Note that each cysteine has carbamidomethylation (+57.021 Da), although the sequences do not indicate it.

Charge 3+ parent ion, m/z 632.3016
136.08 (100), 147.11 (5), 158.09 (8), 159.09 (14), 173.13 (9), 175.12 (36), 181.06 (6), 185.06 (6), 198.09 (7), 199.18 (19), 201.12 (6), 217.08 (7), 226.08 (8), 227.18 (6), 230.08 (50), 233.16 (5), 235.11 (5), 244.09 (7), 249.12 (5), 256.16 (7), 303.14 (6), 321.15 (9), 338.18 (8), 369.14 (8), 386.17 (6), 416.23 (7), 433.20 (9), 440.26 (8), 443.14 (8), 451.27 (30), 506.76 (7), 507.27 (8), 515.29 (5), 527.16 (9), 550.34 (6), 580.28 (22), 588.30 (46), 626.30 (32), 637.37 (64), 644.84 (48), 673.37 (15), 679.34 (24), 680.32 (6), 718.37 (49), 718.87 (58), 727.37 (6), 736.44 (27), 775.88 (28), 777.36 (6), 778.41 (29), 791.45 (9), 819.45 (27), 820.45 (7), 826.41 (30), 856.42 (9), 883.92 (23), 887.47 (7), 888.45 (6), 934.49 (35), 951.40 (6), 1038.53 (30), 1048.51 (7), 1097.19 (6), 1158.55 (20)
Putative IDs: {"QDTDFIYREFELYR": "very high"}
Modifications: none | Formula: C87H123N21O27 | Theoretical neutral mass: 1893.8897 Da | Mass error: -3.6 ppm | Bonds covered: 12 of 13 | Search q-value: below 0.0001 | Order not fixed by the main ion series: F10-E11
Peaks accounted for:
Y immonium	136.08
y_10++ M+1	718.87
y_10++	718.37
y_9++	644.84
y_8++	588.30
y_1	175.12
precursor-H2O+++	626.30
y_12++	826.41
y_3	451.27
y_11++	775.88
y_13++	883.92
y_8-NH3	1158.55
y_2-NH3	321.15
y_6	856.42
y_1-NH3	158.09
b_4-NH3	443.14
y_7++ M+1	507.27
b_2-H2O	226.08
y_2	338.18
internal-DT	217.08
y_7++	506.76
b_2	244.09
y_5	727.37

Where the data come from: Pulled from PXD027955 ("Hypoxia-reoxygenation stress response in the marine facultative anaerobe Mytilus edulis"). Derived from Mytilus edulis. The sample: material: digestive gland mitochondria; extract: phosphoprotein enrichment; treatment: hypoxia-reoxygenation (10 min anoxia, 15 min reoxygenation). Proteolytic enzyme: trypsin. Measurements were performed with Q Exactive as the instrument.